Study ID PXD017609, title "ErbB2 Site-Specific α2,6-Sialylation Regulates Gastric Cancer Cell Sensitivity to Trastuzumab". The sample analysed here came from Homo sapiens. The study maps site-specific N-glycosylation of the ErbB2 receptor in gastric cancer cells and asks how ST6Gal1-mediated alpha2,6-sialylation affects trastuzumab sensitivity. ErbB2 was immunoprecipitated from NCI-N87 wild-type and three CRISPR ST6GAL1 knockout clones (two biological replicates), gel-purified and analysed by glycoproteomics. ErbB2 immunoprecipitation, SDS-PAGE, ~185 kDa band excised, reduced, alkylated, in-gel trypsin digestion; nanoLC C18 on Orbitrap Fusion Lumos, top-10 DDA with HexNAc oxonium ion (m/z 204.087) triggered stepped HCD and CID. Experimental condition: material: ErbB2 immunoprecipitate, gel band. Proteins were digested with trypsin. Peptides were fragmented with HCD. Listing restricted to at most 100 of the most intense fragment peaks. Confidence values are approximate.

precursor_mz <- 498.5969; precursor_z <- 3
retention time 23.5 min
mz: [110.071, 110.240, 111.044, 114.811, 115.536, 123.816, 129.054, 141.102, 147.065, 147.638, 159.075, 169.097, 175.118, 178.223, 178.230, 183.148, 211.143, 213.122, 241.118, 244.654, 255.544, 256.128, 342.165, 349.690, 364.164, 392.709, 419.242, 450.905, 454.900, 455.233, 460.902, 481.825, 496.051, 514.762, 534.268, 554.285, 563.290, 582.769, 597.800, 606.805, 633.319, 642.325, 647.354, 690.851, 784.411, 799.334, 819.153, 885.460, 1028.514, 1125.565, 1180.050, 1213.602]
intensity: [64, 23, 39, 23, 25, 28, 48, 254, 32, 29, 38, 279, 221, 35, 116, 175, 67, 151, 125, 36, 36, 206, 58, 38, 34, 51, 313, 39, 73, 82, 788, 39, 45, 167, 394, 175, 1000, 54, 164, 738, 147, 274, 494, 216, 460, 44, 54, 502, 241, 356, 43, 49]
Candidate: LPASPE[Methyl]THLDMLR
Assignment confidence: probable
Mods: methylation on E6
Explained intensity: 88%
Bond coverage: 11 of 12
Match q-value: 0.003
Protein match: Receptor tyrosine-protein kinase erbB-2 (ERBB2, P04626)
Residues: 35-47
Organism: Homo sapiens
Measured neutral mass: 1492.769 Da
Order not shown by the fragments: M11-L12
Labelled peaks:
* 175.118 = y1
* 419.242 = y3
* 534.268 = y4
* 647.354 = y5
* 784.411 = y6
* 392.709 = y6²⁺
* 885.460 = y7
* 1028.514 = y8
* 514.762 = y8²⁺
* 1125.565 = y9
* 563.290 = y9²⁺
* 606.805 = y10²⁺
* 642.325 = y11²⁺
* 690.851 = y12²⁺
* 460.902 = y12³⁺
* 211.143 = b2
* 554.285 = y9-H2O²⁺
* 597.800 = y10-H2O²⁺
* 633.319 = y11-H2O²⁺
* 183.148 = a2
* 141.102 = internal PA-CO
* 159.075 = internal AS
* 169.097 = internal PA
* 213.122 = internal PE[Methyl]-CO
* 241.118 = internal PE[Methyl]
* 256.128 = internal PAS
* 342.165 = internal PE[Methyl]T
* 110.071 = H immonium